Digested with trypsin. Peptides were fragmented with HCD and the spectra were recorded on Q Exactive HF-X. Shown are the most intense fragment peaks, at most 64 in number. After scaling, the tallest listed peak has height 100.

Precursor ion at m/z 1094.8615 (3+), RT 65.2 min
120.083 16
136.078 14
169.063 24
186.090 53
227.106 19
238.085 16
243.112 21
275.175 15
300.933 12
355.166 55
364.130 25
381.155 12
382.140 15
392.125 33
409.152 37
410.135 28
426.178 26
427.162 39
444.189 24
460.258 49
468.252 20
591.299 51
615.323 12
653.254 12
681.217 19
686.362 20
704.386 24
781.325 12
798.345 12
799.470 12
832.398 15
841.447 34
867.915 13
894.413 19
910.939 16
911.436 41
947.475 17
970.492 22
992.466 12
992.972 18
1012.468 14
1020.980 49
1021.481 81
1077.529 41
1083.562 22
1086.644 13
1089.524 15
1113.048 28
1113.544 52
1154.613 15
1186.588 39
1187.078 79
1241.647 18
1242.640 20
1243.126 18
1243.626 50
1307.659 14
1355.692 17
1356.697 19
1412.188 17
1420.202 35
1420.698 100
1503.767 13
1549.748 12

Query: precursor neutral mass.
It is 3281.563 Da, since (m/z − 1.00728) × 3 gives that value.

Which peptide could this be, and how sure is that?
GQGSNPEQLFALGYSAC[Carbamidomethyl]FNSALEHIMGQQK [0.99]

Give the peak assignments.
imm F 120.083, imm Y 136.078, b2-NH3 169.063, b2 186.090, int. PE 227.106, b3 243.112, y2 275.175, int. PEQ 355.166, b5-H2O 426.178, b5-NH3 427.162, b5 444.189, y4 460.258, int. PEQL 468.252, y5 591.299, int. PEQLF 615.323, int. PEQLFA 686.362, y6 704.386, b8-NH3 781.325, b8 798.345, y7 841.447, b9-NH3 894.413, y16(2+) 910.939, b9 911.436, y8 970.492, y17(2+) 992.466, y17(2+)+i 992.972, y18-NH3(2+) 1012.468, y18(2+) 1020.980, y18(2+)+i 1021.481, y19(2+) 1077.529, y20(2+) 1113.048, y20(2+)+i 1113.544, y10 1154.613, y21(2+) 1186.588, y11 1241.647, y11+i 1242.640, y22(2+) 1243.126, y22(2+)+i 1243.626, y12 1355.692, y12+i 1356.697, y25(2+) 1420.202, y25(2+)+i 1420.698, b15 1549.748

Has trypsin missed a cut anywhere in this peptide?
The peptide contains none.

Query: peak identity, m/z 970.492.
m/z 970.492 = y8; the last 8 residues (EHIMGQQK), charge 1+.